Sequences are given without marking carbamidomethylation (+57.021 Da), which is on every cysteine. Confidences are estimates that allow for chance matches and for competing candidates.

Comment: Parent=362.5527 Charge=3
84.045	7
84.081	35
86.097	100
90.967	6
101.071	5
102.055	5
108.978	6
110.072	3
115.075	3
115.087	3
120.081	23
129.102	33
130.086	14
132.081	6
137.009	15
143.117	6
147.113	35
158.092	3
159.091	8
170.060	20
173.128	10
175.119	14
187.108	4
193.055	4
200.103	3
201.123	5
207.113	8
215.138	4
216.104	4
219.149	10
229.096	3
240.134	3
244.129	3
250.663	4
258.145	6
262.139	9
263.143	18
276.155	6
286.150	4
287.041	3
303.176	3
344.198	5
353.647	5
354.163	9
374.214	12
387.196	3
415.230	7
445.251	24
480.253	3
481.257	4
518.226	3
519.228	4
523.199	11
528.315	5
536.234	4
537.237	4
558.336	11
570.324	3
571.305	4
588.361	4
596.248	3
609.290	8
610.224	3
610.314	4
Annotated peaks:
Q-17 immonium 84.045
K-17 immonium 84.081
L/I immonium 86.097
Q immonium 101.071
y_1-17 158.092
y_1 175.119
y_2-17 286.150
y_2 303.176
y_3 374.214
b_4 415.230
y_4 445.251
b_5 528.315
y_5 558.336
Peptide: SKQAILAAQR (very high)
PTMs: none
Calculated monoisotopic mass: 1084.6353 Da
Precursor error: +0.9 ppm
Explained intensity: 38%
Neutral mass: 1084.636 Da

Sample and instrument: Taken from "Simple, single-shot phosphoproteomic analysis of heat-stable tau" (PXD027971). Species listed for the study: Macaca mulatta and Rattus norvegicus. Conditions of this sample: material: dorsolateral prefrontal cortex; time: 25.3 years of age; age group: aged; extract: heat-stable fraction, total lysate (unenriched). The protein sample was treated with trypsin for digestion. Acquisition instrument: Q Exactive.